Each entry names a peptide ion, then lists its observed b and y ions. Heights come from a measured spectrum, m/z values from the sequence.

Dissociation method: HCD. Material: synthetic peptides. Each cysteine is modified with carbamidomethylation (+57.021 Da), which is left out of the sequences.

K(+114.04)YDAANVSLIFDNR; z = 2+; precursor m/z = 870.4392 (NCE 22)
175.119,4% <y1+>
289.162,36% <y2+>
404.189,22% <y3+>
406.208,35% <b2+>
521.235,30% <b3+>
551.257,81% <y4+>
592.273,28% <b4+>
663.310,44% <b5+>
664.341,47% <y5+>
777.425,16% <y6+>
864.457,100% <y7+>
876.421,68% <b7+>
963.526,32% <y8+>
1076.537,28% <b9+>
1077.569,57% <y9+>
1148.606,38% <y10+>
1189.621,52% <b10+>
1219.643,34% <y11+>
1334.670,61% <y12+>
1336.690,13% <b11+>
1451.717,15% <b12+>
1497.733,9% <y13+>
1565.759,3% <b13+>

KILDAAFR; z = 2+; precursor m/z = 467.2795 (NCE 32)
175.119,8% <y1+>
242.186,5% <b2+>
322.187,2% <y2+>
355.270,2% <b3+>
393.224,3% <y3+>
464.262,41% <y4+>
470.297,2% <b4+>
579.289,30% <y5+>
692.373,100% <y6+>
805.457,44% <y7+>

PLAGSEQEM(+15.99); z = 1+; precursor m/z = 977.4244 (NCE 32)
166.053,57% <y1+>
211.144,89% <b2+>
282.181,79% <b3+>
295.096,57% <y2+>
339.203,71% <b4+>
423.154,55% <y3+>
426.235,59% <b5+>
552.197,8% <y4+>
555.277,95% <b6+>
639.229,8% <y5+>
683.336,100% <b7+>
696.250,25% <y6+>
767.288,47% <y7+>
812.378,98% <b8+>
880.372,10% <y8+>